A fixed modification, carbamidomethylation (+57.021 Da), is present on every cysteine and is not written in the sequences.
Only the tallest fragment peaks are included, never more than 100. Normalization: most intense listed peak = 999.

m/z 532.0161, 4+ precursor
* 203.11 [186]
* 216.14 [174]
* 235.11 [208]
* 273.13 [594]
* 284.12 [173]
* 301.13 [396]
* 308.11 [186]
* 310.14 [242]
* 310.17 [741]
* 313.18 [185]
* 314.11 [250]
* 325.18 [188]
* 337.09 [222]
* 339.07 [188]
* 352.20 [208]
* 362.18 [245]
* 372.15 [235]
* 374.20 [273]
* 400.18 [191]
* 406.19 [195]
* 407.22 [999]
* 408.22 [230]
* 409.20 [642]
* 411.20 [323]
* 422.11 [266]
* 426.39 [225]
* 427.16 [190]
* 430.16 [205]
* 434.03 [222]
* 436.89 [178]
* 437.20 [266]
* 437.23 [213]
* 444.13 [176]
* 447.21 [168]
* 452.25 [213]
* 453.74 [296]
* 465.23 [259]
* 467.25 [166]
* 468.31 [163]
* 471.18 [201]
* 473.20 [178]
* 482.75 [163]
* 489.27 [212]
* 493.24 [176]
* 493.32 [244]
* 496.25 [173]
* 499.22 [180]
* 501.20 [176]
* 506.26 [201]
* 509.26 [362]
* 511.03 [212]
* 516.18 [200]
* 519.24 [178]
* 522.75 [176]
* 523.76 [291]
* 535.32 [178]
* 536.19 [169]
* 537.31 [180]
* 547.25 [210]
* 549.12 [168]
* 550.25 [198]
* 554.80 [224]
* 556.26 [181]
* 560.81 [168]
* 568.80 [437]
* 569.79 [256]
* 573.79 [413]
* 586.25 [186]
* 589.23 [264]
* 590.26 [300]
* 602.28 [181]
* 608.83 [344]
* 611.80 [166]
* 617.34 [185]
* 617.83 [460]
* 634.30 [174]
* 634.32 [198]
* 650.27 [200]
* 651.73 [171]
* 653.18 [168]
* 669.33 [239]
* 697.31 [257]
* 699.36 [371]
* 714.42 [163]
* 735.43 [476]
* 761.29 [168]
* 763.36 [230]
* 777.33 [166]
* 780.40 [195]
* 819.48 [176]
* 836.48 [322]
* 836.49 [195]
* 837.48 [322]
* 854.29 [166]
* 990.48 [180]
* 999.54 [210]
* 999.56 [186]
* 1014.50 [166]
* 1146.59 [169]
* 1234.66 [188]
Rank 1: ELM[+15.9949]EPYIPHYTSLKPYK [very strong, 99%]
PTMs: oxidation on M3
Precursor mass error: -11.7 ppm
Share of listed intensity explained: 18%
Bonds covered: 8 of 16
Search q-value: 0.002
Fragment annotation: 310.17 (y2); 407.22 (y3); 535.32 (y4); 735.43 (y6); 836.49 (y7); 999.56 (y8); 568.80 (y9^2); 617.34 (y10^2); 608.83 (y10-NH3^2); 372.15 (b3-H2O); 501.20 (b4-H2O); 362.18 (a3)

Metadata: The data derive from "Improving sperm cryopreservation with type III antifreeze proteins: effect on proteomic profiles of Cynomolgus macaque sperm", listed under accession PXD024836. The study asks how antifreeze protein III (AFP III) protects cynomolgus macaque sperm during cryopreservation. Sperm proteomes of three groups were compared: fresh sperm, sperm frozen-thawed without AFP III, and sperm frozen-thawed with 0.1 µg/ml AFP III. Sample details: organism: Macaca fascicularis; material: sperm. Cleavage enzyme: trypsin. Measurements were performed with timsTOF Pro as the instrument.